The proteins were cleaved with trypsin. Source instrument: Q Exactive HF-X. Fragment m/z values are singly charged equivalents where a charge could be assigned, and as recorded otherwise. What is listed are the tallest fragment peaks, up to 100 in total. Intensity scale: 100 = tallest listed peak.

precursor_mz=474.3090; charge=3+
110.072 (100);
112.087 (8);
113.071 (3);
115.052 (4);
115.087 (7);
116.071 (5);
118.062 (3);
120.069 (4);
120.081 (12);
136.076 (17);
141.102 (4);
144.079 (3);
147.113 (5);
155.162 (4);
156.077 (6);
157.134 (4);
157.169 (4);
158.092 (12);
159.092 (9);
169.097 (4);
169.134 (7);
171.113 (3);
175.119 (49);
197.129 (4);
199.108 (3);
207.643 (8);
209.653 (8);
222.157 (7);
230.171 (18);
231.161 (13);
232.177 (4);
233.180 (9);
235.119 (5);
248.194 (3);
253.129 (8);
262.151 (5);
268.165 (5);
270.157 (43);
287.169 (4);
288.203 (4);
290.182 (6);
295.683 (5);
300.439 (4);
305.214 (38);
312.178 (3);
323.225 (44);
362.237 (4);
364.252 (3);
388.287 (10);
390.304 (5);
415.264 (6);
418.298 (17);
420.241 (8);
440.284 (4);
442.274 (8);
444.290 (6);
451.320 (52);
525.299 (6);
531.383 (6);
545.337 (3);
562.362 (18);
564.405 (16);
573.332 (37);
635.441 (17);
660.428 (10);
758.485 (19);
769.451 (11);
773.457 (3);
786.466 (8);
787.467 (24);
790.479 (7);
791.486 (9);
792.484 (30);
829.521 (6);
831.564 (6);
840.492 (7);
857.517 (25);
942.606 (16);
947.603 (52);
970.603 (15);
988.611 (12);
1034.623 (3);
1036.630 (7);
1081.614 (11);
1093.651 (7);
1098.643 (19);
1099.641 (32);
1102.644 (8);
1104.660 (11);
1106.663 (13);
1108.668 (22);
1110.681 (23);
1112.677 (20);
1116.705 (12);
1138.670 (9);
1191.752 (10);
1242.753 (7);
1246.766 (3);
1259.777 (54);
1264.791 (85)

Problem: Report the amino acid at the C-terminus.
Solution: Lysine, i.e. K.

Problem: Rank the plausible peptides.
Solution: [+304.2071]-REPVAIK[+304.2071], probability 98%

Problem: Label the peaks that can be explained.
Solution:
- 112.087: imm. R-NH3
- 231.161: b(1)++
- 287.169: b(2)-NH3++
- 295.683: b(2)++
- 305.214: intact tag
- 451.320: y(1)
- 562.362: a(2)
- 564.405: y(2)
- 573.332: b(2)-NH3
- 635.441: y(3)
- 769.451: b(4)-NH3
- 829.521: a(5)
- 831.564: y(5)
- 840.492: b(5)-NH3
- 857.517: b(5)
- 942.606: a(6)
- 970.603: b(6)

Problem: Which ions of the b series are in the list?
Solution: b1, b2, b5 and b6.

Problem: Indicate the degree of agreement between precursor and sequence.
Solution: The calculated value is m/z 474.3092, and the resulting error is -0.5 ppm.